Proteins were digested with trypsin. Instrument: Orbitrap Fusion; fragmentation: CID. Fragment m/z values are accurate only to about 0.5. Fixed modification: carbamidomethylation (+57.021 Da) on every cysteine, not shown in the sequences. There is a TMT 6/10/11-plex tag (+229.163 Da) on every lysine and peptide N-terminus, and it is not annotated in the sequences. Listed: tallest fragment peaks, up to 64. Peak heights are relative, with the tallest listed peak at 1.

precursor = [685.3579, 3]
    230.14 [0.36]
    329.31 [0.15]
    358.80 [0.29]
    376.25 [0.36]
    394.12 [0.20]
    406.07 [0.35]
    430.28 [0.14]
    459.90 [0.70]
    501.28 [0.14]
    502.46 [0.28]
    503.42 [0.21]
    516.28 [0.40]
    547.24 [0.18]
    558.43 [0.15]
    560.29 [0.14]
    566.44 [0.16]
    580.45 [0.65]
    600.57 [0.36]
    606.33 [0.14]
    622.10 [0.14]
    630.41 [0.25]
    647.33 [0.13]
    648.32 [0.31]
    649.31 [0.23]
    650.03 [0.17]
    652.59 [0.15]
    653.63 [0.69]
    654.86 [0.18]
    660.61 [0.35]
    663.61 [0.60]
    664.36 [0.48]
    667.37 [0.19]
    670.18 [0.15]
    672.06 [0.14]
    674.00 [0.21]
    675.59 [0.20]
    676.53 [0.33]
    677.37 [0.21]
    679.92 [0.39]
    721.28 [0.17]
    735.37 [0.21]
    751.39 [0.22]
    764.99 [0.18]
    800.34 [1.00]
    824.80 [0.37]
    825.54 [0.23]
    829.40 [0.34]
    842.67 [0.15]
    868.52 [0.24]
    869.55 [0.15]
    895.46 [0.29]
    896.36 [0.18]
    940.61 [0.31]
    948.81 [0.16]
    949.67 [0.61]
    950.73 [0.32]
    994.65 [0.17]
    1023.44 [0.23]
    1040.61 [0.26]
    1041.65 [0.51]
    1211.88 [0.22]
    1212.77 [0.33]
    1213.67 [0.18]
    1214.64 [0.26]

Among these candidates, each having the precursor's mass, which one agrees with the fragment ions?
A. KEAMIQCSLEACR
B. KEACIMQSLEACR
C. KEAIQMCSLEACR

Select A (KEAMIQCSLEACR). How many b and y ions does each candidate match? 14 for A, 10 for B and 11 for C.

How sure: firm, 99%
Ion assignments:
- b(2)++, 358.80
- y(3), 406.07
- b(4)++, 459.90
- b(5)++, 516.28
- b(6)++, 580.45
- y(5), 648.32
- b(7)++, 660.61
- y(11)++, 670.18
- y(6), 735.37
- b(9)-H2O++, 751.39
- b(10)++, 824.80
- y(7), 895.46
- y(7) 13C, 896.36
- b(12)++, 940.61
- y(8), 1023.44